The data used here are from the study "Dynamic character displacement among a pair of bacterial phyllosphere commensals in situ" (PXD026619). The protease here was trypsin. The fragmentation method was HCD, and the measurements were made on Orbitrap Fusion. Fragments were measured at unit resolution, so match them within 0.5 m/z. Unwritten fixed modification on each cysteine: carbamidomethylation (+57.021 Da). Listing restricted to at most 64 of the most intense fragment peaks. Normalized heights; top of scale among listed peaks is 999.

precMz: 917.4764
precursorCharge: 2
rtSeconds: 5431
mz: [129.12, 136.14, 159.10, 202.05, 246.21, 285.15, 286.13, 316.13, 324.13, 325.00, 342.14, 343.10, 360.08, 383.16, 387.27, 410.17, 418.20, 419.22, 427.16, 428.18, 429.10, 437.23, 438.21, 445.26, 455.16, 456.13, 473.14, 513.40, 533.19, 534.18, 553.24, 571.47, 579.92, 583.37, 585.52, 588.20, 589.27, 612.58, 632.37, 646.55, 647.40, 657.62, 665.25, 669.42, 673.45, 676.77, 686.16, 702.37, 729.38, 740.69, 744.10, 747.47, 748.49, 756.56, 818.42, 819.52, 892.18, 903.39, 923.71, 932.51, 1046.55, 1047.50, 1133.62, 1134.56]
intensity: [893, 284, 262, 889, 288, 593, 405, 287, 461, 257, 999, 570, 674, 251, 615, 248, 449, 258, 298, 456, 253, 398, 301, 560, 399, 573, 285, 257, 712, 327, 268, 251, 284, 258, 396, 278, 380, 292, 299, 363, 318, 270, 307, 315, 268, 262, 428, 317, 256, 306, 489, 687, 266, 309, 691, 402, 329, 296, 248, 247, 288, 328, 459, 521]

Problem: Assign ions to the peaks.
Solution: 246.21 is y2 +VK; 418.20 is y4 +AT; 533.19 is y5 +D; 747.47 is y7 +TL; 818.42 is y8 +A; 1046.55 is y10 +DI; 1133.62 is y11 +S; 202.05 is b2 +NS; 360.08 is b4 +TG; 473.14 is b5 +I; 588.20 is b6 +D; 903.39 is b9 +LSD; 129.12 is y1-H2O; 729.38 is y7-H2O; 285.15 is b3-H2O; 342.14 is b4-H2O; 455.16 is b5-H2O; 456.13 is b5-NH3; 534.18 is y5 M+1; 748.49 is y7 M+1; 819.52 is y8 M+1

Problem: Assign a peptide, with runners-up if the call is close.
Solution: NSTGIDLSDIATLDATVK (prob. 0.99)

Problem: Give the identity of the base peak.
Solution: m/z 342.14 represents b4-H2O, namely the first 4 residues (NSTG), charge 1+ after loss of water.

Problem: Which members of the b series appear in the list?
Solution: b2, b4, b5, b6 and b9.

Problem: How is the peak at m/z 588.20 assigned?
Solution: Ion b6 is the peak at m/z 588.20: the first 6 residues (NSTGID), charge 1+.